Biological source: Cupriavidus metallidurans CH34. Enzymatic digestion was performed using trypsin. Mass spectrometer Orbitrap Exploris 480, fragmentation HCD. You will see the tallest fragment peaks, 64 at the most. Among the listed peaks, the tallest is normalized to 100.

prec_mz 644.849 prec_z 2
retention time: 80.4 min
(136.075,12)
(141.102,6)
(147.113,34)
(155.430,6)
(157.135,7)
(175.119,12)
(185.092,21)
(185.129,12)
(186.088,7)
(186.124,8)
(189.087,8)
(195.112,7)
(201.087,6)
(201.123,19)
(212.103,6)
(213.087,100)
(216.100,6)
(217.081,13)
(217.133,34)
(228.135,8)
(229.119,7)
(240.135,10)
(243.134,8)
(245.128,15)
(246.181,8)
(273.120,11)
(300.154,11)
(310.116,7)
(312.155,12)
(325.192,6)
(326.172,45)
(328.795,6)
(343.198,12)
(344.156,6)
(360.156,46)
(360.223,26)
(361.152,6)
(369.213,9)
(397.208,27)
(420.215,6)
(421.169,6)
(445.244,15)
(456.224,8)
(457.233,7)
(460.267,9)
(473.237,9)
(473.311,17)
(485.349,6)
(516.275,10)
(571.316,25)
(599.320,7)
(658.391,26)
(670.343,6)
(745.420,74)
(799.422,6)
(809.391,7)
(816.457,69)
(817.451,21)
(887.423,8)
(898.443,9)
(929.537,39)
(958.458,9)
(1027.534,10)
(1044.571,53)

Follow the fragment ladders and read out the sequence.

The precursor is at m/z 644.849, its charge is 2+, and its neutral mass is 1287.683 Da.

y-ion ladder, read starting at the C-terminus, from H2O plus a proton (19.018):
y1 147.113: +128.095 = K
y2 246.181: +99.068 = V
y3 360.223: +114.042 = N
y4 473.311: +113.088 = L/I
y6 658.391: +185.080 = a gap consistent with A + N, or G + Q
y7 745.420: +87.029 = S
y8 816.457: +71.037 = A
y9 929.537: +113.080 = L/I
y10 1044.571: +115.034 = D
Difference between MH+ and the last y ion: 244.12 = a gap consistent with F + P, or L/I + M

Beginning at a proton (1.007), read the b ions from the N-terminus:
b2 245.128: +244.121 = a gap consistent with F + P, or L/I + M
b3 360.156: +115.028 = D
b4 473.237: +113.081 = L/I

These steps get as far as (244.121 Da)DLAS(185.080 Da)LNVK, leaving the gaps open. Leu and Ile weigh the same, so both are written L.

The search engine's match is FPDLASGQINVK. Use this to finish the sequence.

- FP: calculated 244.121, observed 244.121
- GQ: calculated 185.080, observed 185.080
Whole peptide: calculated 1287.682 Da, measured 1287.683.

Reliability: confident
Assignments:
| m/z | ion |
|---|---|
| 147.113 | y1 |
| 157.135 | internal LA-CO |
| 185.092 | internal PD-CO |
| 185.129 | internal LA |
| 186.088 | internal GQ |
| 201.123 | internal DL-CO |
| 213.087 | internal PD |
| 216.100 | internal ASG |
| 217.133 | a2 |
| 228.135 | internal IN |
| 229.119 | internal DL |
| 245.128 | b2 |
| 246.181 | y2 |
| 273.120 | internal SGQ |
| 300.154 | internal DLA |
| 326.172 | internal PDL |
| 343.198 | y3-NH3 |
| 344.156 | internal ASGQ |
| 360.156 | b3 |
| 360.223 | y3 |
| 397.208 | internal PDLA |
| 445.244 | a4 |
| 473.237 | b4 |
| 473.311 | y4 |
| 571.316 | y11 2+ |
| 658.391 | y6 |
| 745.420 | y7 |
| 799.422 | y8-NH3 |
| 816.457 | y8 |
| 929.537 | y9 |
| 1027.534 | y10-NH3 |
| 1044.571 | y10 |